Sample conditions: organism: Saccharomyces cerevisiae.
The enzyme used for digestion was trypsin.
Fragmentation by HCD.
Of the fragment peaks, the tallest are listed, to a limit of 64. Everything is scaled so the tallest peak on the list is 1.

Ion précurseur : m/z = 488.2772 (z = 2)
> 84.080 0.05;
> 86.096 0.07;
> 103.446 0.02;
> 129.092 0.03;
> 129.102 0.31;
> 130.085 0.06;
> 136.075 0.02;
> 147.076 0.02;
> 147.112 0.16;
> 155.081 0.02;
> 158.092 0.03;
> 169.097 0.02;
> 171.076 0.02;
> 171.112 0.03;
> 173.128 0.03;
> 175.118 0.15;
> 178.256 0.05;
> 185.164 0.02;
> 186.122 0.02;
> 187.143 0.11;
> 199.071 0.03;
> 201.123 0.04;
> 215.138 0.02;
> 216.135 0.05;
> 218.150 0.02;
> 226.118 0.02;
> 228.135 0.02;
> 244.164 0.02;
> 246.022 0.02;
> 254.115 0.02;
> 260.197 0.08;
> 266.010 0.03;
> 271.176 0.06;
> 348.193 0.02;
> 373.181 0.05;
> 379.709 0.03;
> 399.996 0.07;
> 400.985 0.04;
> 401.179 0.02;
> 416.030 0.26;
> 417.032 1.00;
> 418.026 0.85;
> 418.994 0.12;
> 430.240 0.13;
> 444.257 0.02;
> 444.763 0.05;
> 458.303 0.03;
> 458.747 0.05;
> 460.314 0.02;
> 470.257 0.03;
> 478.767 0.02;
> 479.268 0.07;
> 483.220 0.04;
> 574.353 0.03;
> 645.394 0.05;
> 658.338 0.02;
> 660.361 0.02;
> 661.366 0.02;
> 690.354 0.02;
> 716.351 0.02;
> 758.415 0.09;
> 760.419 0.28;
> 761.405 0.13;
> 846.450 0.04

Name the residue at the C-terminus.
Residue: lysine (K).

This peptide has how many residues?
9 residues.

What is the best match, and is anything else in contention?
SKDANSIIK (confident)

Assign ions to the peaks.
84.080	imm K-NH3
86.096	imm L/I
129.102	y1-H2O
130.085	y1-NH3
147.112	y1
216.135	b2
260.197	y2
444.763	y8²⁺
460.314	y4
479.268	p-H2O²⁺
574.353	y5
645.394	y6
716.351	b7
760.419	y7

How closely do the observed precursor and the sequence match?
The theoretical m/z is 488.2771, which gives an error of +0.2 ppm.

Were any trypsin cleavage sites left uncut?
The chain stayed uncut after K2, which makes 1.

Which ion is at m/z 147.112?
Ion: y1. m/z: 147.112. Corresponds to the last residue (K), charge 1+.

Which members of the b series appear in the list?
b2 and b7.